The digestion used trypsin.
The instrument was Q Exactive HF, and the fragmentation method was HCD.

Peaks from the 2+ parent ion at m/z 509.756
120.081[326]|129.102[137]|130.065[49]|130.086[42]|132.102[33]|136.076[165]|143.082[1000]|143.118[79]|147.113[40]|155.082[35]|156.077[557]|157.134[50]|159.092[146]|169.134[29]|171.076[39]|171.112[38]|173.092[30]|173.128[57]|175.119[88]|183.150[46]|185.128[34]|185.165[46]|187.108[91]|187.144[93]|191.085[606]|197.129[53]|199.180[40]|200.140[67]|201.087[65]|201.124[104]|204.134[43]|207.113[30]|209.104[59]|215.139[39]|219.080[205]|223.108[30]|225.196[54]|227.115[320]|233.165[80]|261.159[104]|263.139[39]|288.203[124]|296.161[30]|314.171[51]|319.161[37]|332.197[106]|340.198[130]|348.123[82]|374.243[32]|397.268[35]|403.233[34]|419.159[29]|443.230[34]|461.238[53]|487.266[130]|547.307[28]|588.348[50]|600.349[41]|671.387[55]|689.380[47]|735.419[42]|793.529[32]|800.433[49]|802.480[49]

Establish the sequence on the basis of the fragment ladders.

Precursor neutral mass is 1017.497 Da (m/z 509.756, charge state 2+).

y ladder (C-terminus first), start = water + proton (19.018):
y1 156.077: +137.059 = H
y2 227.115: +71.038 = A
y3 340.198: +113.083 = L/I
y4 487.266: +147.068 = F
y5 600.349: +113.083 = L/I
y6 671.387: +71.038 = A
y7 800.433: +129.046 = E
Delta (MH+ - last y): 218.07 = a gap (could be A + M(+15.99), or M + S, in either order)

From a start of one proton (1.007), the b ions read from the N-terminal end:
b2 219.080: +218.073 = a gap (could be A + M(+15.99), or M + S, in either order)
b3 348.123: +129.043 = E
b4 419.159: +71.036 = A

So far the sequence reads (218.073 Da)EALFLAH, with masses in place of the unread parts. Any L could be I.

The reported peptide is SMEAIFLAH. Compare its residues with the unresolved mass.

The gap of 218.073 is SM, calculated 218.073.
Peptide mass: 1017.495 Da (calculated).

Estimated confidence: almost certain
Annotated peaks: 191.085 [a2] | 156.077 [y1] | 120.081 [F immonium] | 227.115 [y2] | 219.080 [b2] | 340.198 [y3] | 487.266 [y4] | 332.197 [AIF internal] | 348.123 [b3] | 209.104 [y2-18] | 671.387 [y6] | 461.238 [EAIF internal] | 314.171 [EAI internal] | 800.433 [y7] | 600.349 [y5] | 374.243 [IFL internal] | 296.161 [EAI-18 internal] | 419.159 [b4]